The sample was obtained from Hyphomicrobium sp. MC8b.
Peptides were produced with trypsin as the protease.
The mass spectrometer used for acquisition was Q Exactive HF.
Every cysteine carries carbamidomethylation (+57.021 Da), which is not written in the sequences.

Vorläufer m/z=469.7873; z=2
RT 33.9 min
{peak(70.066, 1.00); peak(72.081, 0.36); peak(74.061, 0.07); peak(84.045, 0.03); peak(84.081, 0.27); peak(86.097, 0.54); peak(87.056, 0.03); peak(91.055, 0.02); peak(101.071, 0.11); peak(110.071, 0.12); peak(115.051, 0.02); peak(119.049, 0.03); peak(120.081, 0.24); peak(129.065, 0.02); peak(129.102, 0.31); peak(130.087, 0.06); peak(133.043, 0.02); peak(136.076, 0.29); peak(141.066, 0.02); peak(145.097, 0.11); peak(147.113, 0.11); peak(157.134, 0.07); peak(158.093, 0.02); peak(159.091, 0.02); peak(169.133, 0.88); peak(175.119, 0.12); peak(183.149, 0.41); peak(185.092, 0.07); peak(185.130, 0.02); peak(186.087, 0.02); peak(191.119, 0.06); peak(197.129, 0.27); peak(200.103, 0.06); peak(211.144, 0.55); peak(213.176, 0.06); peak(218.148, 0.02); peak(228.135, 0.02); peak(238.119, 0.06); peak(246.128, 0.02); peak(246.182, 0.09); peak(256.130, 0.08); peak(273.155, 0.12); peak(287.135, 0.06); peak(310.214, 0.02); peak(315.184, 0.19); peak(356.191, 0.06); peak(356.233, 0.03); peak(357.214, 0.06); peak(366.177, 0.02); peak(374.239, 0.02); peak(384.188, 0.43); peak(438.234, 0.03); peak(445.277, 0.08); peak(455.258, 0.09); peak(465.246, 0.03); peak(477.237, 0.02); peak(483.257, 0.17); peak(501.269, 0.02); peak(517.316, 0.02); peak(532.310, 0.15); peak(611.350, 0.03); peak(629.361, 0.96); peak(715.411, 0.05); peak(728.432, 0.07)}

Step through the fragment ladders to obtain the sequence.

The neutral mass of the precursor (m/z 469.7873, 2+) is 937.560 Da.

y series (read from the C-terminus; start 19.018, water plus a proton):
y1 147.113: +128.095 = K
y2 246.182: +99.069 = V
y3 374.239: +128.057 = Q
y4 445.277: +71.038 = A
y5 532.310: +87.033 = S
y6 629.361: +97.051 = P
y7 728.432: +99.071 = V
Last y ion to whole peptide (MH+): 210.14 = a gap that may be L/I + P (this step gives no order)

b series (read from the N-terminus; start 1.007, a proton):
b2 211.144: +210.137 = a gap that may be L/I + P (this step gives no order)
b3 310.214: +99.070 = V

Reading, N- to C-terminus: <210.137>VPSAQVK (unresolved stretches are given as masses).

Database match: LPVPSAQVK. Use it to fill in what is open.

Gap 210.137 -> LP (210.137)
Calculated mass 937.560 Da; observed 937.560 Da.

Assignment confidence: very strong, 99%
Interpreted peaks:
70.066,immonium P
72.081,immonium V
84.045,immonium Q-NH3
84.081,immonium K-NH3
86.097,immonium L/I
101.071,immonium Q
129.102,y1-H2O
130.087,y1-NH3
147.113,y1
169.133,internal PV-CO
183.149,a2
185.092,internal PS
197.129,internal PV
200.103,internal AQ
211.144,b2
228.135,internal QV
238.119,internal PSA-H2O
246.182,y2
256.130,internal PSA
287.135,internal SAQ
310.214,b3
315.184,y6(2+)
357.214,y3-NH3
374.239,y3
384.188,internal PSAQ
445.277,y4
483.257,internal PSAQV
532.310,y5
611.350,y6-H2O
629.361,y6
728.432,y7